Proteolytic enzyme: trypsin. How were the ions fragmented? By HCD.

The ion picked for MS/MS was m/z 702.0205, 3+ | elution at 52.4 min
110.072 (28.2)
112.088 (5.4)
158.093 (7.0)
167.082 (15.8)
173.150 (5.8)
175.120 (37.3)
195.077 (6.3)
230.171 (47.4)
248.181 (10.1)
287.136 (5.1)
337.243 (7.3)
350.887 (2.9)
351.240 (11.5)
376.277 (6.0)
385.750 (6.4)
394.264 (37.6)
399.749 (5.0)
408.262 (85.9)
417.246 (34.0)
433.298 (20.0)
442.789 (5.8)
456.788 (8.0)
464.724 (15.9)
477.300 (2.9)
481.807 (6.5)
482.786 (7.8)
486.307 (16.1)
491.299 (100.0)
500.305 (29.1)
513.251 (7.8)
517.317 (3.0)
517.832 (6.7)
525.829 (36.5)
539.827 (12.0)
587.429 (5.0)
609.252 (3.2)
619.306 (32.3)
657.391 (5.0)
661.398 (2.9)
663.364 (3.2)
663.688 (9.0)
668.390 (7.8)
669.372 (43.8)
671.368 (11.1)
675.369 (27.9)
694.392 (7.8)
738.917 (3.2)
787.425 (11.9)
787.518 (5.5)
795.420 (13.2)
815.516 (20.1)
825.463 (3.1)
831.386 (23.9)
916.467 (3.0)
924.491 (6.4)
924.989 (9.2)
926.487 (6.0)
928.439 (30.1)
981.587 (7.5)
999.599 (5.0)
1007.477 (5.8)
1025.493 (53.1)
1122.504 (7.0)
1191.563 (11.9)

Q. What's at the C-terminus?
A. Arginine, i.e. R.

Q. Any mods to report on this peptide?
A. Yes, namely a TMT 6/10/11-plex tag on the N-terminus, a TMT 6/10/11-plex tag on K1 and phosphorylation on S5.

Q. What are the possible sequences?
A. [TMT6plex]-K[TMT6plex]NNPS[Phospho]PPPDSDLER (0.99)

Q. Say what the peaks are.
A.
175.120: y1 +R
417.246: y3 +LE
619.306: y5 +SD
831.386: y7 +PD
928.439: y8 +P
464.724: y8^2+
1025.493: y9 +P
513.251: y9^2+
587.429: b1 +[TMT6plex]-K[TMT6plex]
351.240: b2^2+ +N
815.516: b3 +N
408.262: b3^2+
456.788: b4^2+ +P
158.093: y1-NH3
287.136: y2-NH3
1007.477: y9-H2O
1191.563: y11-H3PO4
399.749: b3-NH3^2+
981.587: b5-H3PO4
491.299: b5-H3PO4^2+
539.827: b6-H3PO4^2+
694.392: b9-H3PO4^2+
795.420: b11-H3PO4^2+
787.518: a3
609.252: PPPDSD internal
112.088: imm(R-NH3)
230.171: cleaved tag